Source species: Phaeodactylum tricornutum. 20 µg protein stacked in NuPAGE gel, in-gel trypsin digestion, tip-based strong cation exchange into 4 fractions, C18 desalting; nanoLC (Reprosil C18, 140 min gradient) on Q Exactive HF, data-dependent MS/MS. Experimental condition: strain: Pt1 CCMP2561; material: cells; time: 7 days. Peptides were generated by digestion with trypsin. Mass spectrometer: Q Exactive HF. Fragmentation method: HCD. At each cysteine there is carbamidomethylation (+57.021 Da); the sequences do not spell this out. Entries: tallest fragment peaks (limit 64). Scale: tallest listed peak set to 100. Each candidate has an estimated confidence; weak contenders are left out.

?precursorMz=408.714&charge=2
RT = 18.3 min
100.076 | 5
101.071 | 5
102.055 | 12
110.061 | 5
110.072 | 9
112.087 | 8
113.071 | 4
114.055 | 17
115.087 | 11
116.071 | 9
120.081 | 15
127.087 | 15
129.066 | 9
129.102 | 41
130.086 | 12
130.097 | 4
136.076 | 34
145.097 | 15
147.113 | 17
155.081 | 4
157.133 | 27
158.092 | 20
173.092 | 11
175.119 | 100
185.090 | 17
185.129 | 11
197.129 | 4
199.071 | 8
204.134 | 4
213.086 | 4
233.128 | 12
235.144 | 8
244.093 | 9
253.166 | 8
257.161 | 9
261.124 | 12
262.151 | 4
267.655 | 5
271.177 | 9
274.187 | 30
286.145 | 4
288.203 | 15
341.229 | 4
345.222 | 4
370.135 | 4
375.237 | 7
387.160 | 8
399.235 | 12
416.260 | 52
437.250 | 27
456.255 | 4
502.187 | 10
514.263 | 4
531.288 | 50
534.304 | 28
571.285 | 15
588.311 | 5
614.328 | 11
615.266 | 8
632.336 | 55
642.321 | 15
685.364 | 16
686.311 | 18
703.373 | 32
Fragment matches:
| m/z | ion |
|---|---|
| 175.119 | y1 |
| 288.203 | y2 |
| 416.260 | y3 |
| 531.288 | y4 |
| 632.336 | y5 |
| 703.373 | y6 |
| 114.055 | b1 |
| 185.090 | b2 |
| 158.092 | y1-NH3 |
| 271.177 | y2-NH3 |
| 399.235 | y3-NH3 |
| 514.263 | y4-NH3 |
| 614.328 | y5-H2O |
| 685.364 | y6-H2O |
| 145.097 | internal AT-CO |
| 155.081 | internal AT-H2O |
| 173.092 | internal AT |
| 244.093 | internal DQ |
| 101.071 | imm(Q) |
| 112.087 | imm(R-NH3) |
Top hit: [Acetyl]-AATDQIR
Match probability: 99%
Could also be: nothing close
Modified residues: acetylation on the N-terminus; Chemical formula: C33H57N11O13; Share of listed intensity explained: 48%; Bond coverage: 6 of 6; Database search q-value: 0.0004; Source protein: Uncharacterized protein (PTTT1_LOCUS41997, A0A8J9STW6); Observed mass: 815.413 Da; Residues whose order the peaks leave open: none